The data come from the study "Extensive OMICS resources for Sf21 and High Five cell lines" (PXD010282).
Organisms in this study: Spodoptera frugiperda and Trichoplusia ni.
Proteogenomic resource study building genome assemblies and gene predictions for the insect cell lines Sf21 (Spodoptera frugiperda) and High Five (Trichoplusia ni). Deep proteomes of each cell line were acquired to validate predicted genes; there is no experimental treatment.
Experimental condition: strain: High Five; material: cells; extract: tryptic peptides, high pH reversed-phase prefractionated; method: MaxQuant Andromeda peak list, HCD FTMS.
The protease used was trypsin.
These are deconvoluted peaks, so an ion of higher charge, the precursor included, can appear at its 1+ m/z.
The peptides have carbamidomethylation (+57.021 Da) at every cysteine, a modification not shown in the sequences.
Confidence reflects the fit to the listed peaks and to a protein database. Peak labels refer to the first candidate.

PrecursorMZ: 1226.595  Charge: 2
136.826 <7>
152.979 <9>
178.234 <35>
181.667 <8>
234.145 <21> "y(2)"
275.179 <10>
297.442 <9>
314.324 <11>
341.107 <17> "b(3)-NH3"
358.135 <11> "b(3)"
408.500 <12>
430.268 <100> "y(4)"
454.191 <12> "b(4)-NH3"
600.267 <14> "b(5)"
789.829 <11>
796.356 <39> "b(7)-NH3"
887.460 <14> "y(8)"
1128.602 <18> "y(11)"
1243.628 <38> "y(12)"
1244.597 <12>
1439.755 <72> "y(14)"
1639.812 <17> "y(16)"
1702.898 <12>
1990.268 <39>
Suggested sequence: QDNLENVAEPVN(deam)GAINDEVPVSK (0.90)
Modifications: deamidation on N12
Matched intensity: 68%
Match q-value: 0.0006
Neutral mass: 2451.175 Da